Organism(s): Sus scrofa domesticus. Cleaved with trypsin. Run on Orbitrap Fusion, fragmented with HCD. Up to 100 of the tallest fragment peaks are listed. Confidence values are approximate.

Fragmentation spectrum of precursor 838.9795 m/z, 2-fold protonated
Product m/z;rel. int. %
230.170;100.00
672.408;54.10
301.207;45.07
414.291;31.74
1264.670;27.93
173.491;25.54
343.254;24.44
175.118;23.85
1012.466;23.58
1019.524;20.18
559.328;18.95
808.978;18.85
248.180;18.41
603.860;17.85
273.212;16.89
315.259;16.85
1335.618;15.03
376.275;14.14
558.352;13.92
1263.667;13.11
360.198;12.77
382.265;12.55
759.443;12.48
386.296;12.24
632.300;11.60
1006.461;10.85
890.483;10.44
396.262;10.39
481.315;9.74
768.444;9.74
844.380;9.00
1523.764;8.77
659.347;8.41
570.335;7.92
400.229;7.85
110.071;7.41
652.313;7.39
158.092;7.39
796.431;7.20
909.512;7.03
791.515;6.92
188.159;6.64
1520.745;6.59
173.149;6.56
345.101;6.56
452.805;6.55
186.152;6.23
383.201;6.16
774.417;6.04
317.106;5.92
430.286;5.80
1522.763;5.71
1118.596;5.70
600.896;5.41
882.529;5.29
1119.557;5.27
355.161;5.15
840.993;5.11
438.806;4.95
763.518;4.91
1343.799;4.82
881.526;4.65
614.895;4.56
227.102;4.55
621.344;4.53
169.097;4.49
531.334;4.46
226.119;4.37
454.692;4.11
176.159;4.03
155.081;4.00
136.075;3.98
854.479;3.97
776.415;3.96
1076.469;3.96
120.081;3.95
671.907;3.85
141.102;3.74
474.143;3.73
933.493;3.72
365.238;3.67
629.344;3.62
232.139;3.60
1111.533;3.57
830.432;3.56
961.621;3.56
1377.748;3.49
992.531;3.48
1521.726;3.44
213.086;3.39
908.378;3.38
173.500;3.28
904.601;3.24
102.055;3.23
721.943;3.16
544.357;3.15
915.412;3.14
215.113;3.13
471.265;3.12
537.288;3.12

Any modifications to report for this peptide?
Yes, it bears a TMT 6/10/11-plex tag on the N-terminus.

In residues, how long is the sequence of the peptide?
It contains 15 residues.

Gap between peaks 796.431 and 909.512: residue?
Taking the difference yields 113.081, in agreement with leucine or isoleucine (L/I), residue mass 113.084.

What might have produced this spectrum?
[TMT6plex]-ALPAGELPEVAPGAR (0.99)

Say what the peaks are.
175.12	y1
400.23	y4
471.27	y5
570.34	y6
796.43	y8
909.51	y9
1263.67	y13
301.21	b1
414.29	b2
768.44	b6
881.53	b7
158.09	y1-NH3
383.20	y4-NH3
273.21	a1
386.30	a2
226.12	int(PAG)
355.16	int(PAGE)
102.06	immonium E
230.17	cleaved tag
Likely interfering peptide: [TMT6plex]-ISEISMEVAEQGR (2+), giving y2 232.14, y3 360.20, b2 430.29, b3 559.33, y6 659.35, b4 672.41, b5 759.44, b6 890.48, y9 1006.46, b7 1019.52, b8 1118.60, y12 1335.62